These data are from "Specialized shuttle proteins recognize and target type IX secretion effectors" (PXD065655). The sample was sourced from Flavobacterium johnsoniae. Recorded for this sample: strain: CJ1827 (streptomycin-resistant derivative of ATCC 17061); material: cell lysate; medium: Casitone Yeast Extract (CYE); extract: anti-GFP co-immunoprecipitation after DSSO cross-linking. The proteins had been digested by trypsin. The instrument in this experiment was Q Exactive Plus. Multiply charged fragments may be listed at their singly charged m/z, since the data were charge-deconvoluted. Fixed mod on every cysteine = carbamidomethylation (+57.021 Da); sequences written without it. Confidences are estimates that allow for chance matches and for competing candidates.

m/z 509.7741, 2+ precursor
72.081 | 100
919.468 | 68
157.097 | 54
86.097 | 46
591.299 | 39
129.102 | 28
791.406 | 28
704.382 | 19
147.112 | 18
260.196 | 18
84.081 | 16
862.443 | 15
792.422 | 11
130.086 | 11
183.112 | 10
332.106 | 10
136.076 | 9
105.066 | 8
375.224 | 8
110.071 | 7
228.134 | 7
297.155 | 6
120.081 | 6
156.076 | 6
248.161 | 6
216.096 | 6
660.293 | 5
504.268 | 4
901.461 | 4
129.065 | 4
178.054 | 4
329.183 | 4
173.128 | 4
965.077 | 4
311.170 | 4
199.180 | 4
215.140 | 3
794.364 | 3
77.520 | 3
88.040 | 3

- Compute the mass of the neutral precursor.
  Result 1017.534 Da; calc: (m/z − 1.00728) × 2.

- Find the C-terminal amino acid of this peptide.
  K, lysine.

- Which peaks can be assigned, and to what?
  147.112 y1; 260.196 y2; 375.224 y3; 504.268 y4; 591.299 y5; 704.382 y6; 791.406 y7; 862.443 y8; 919.468 y9; 157.097 b2; 228.134 b3; 130.086 y1-NH3; 901.461 y9-H2O; 297.155 b4-H2O; 129.102 a2; 129.065 GA internal; 216.096 GAS internal; 329.183 GASI internal; 332.106 SED internal; 72.081 imm V; 84.081 imm K-NH3; 86.097 imm L/I; 88.040 imm D

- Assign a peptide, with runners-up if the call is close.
  #1 VGASISEDIK | 99%

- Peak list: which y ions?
  y1, y2, y3, y4, y5, y6, y7, y8 and y9.

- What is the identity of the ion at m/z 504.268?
  At m/z 504.268 the ion is y4, which denotes the last 4 residues (EDIK), charge 1+.